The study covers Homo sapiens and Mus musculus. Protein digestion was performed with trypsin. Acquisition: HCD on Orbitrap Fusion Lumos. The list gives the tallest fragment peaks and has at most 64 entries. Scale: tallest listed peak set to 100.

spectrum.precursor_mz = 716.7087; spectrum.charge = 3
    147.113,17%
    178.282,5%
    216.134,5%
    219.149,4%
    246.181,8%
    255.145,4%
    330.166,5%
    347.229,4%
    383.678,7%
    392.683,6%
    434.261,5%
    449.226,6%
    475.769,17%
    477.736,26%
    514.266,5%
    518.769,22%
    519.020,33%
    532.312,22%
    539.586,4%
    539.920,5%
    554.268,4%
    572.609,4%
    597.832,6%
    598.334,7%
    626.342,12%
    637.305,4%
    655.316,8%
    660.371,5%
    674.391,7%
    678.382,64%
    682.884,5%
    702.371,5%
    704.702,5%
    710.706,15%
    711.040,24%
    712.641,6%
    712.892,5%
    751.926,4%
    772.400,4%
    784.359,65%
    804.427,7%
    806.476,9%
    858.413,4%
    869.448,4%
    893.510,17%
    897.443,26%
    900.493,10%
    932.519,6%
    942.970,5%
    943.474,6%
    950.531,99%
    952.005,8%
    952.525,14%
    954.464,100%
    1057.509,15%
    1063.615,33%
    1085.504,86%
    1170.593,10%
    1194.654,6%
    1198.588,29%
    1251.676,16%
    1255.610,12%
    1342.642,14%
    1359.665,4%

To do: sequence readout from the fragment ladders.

Precursor (3+) at m/z 716.7087: neutral mass 2147.104 Da.

In the y series, reading runs from the C-terminus and begins at water plus a proton (19.018):
y1 147.113: +128.095 = K
y2 246.181: +99.068 = V
y3 347.229: +101.048 = T
y4 434.261: +87.032 = S
y6 678.382: +244.121 = possibly F + P, or L/I + M (order not shown)
y7 806.476: +128.094 = K
y8 893.510: +87.034 = S
y9 950.531: +57.021 = G
y10 1063.615: +113.084 = L/I
y11 1194.654: +131.039 = M
y12 1251.676: +57.022 = G
The whole peptide (MH+) lies 896.44 above the last y ion, matching a gap of unknown composition

The b series goes from the N-terminus, and its starting value is a proton (1.007):
b? 554.268: +553.261 = a gap of unknown composition
b? 655.316: +101.048 = T
b? 784.359: +129.043 = E
b? 897.443: +113.084 = L/I
b? 954.464: +57.021 = G
b? 1085.504: +131.040 = M
b? 1198.588: +113.084 = L/I
b? 1255.610: +57.022 = G
b? 1342.642: +87.032 = S

Result: {553.261}TELGMLGSK{244.121}STVK, incomplete where a mass is shown. Read L as L or I.

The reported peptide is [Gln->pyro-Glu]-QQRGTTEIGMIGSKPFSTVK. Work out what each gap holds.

Gap 553.261 -> [Gln->pyro-Glu]-QQRGT (553.261)
Gap 244.121 -> PF (244.121)
The whole peptide comes to 2147.104 Da, against 2147.104 measured.

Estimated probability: 0.99
Annotation: y1 (147.113) | int. SK (216.134) | y2 (246.181) | y3 (347.229) | b7-H2O^2+ (383.678) | b7^2+ (392.683) | y4 (434.261) | b8^2+ (449.226) | y9^2+ (475.769) | b9^2+ (477.736) | y10^2+ (532.312) | b5 (554.268) | y11^2+ (597.832) | y11^2+ 13C (598.334) | y12^2+ (626.342) | b6-H2O (637.305) | b6 (655.316) | y6-H2O (660.371) | y6 (678.382) | y13^2+ (682.884) | precursor-H2O^3+ (710.706) | precursor-NH3^3+ (711.040) | b7 (784.359) | y7 (806.476) | a8 (869.448) | y8 (893.510) | b8 (897.443) | y9-H2O (932.519) | b18-H2O^2+ (942.970) | b18-H2O^2+ 13C (943.474) | y9 (950.531) | b9 (954.464) | a10 (1057.509) | y10 (1063.615) | b10 (1085.504) | a11 (1170.593) | y11 (1194.654) | b11 (1198.588) | y12 (1251.676) | b12 (1255.610) | b13 (1342.642)